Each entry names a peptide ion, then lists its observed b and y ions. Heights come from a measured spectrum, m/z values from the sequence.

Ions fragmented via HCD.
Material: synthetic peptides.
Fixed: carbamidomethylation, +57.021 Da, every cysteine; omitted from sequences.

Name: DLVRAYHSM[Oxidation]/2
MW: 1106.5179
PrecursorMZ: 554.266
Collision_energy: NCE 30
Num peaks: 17
166.053 33 y1
229.118 19 b2
253.085 100 y2
390.144 23 y3
428.227 79 b7^2
440.211 10 y7^2
471.743 74 b8^2
484.288 13 b4
496.753 37 y8^2
553.208 4 y4
555.325 11 b5
624.245 8 y5
718.388 67 b6
780.346 9 y6
855.447 99 b7
879.414 7 y7
942.479 11 b8

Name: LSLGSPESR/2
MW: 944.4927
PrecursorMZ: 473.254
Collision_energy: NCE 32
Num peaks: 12
175.119 6 y1
201.123 34 b2
244.627 6 y4^2
262.151 16 y2
288.143 4 y5^2
373.196 3 y7^2
391.194 2 y3
488.246 37 y4
575.278 19 y5
632.300 100 y6
745.384 58 y7
832.416 45 y8

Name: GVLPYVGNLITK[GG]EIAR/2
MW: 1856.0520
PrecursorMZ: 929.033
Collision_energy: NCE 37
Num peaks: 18
157.097 10 b2
175.119 12 y1
246.156 6 y2
270.181 6 b3
359.240 7 y3
367.234 3 b4
488.283 10 y4
530.297 2 b5
730.421 11 y5
794.446 6 y13^2
831.468 42 y6
944.552 42 y7
1057.636 19 y8
1171.679 19 y9
1228.701 100 y10
1327.769 43 y11
1490.833 16 y12
1587.885 38 y13

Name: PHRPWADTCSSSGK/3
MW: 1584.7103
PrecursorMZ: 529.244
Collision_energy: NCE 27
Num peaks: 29
147.113 8 y1
196.114 3 b3^2
204.134 5 y2
235.119 13 b2
291.166 5 y3
313.134 2 y6^2
337.680 5 b5^2
373.198 13 b6^2
378.198 4 y4
391.220 6 b3
421.171 2 y8^2
430.712 25 b7^2
465.230 10 y5
481.236 9 b8^2
561.251 5 b9^2
598.256 7 y11^2
604.767 4 b10^2
625.261 12 y6
648.283 3 b11^2
674.352 2 b5
676.307 49 y12^2
691.799 3 b12^2
720.310 6 b13^2
726.309 16 y7
744.836 100 y13^2
841.336 12 y8
860.416 5 b7
912.373 6 y9
1195.505 4 y11